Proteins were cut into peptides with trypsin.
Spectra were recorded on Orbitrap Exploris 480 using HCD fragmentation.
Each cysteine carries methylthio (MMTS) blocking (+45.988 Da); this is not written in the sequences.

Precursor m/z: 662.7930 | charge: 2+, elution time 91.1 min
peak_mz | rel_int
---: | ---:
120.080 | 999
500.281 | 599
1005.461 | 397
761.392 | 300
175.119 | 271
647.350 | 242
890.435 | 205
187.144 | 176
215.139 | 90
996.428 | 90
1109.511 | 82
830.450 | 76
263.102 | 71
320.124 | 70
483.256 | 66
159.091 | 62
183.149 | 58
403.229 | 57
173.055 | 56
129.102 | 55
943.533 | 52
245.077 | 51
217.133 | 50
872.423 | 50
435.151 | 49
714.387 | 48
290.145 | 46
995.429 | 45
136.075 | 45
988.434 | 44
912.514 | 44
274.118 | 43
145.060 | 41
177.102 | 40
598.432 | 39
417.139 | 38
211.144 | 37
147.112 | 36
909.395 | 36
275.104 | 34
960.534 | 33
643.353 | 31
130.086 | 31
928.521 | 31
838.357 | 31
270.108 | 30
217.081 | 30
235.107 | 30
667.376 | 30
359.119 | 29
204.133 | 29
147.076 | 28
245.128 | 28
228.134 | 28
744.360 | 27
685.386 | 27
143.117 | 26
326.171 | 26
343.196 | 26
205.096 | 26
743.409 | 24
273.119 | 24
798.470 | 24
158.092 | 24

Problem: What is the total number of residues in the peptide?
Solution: Length: 11 residues.

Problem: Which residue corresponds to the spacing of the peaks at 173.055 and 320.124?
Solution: The observed gap, 147.069, agrees with the residue mass of phenylalanine (F), 147.068.

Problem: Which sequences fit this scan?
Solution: DGFDENFPLDR - high

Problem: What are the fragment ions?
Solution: F immonium 120.080, a2 145.060, y1-NH3 158.092, b2 173.055, y1 175.119, int(GF-CO) 177.102, int(PL-CO) 183.149, int(GF) 205.096, int(PL) 211.144, int(DE-CO) 217.081, int(FP-CO) 217.133, int(FD-CO) 235.107, int(DE) 245.077, int(FP) 245.128, int(FD) 263.102, y2-NH3 273.119, y2 290.145, b3 320.124, int(PLD) 326.171, int(DEN) 359.119, y3 403.229, b4-H2O 417.139, b4 435.151, y4-NH3 483.256, y4 500.281, y5 647.350, y6-NH3 744.360, y6 761.392, y7-H2O 872.423, y7 890.435, y8-NH3 988.434, y8 1005.461

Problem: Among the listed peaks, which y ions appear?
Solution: y1, y2, y3, y4, y5, y6, y7 and y8.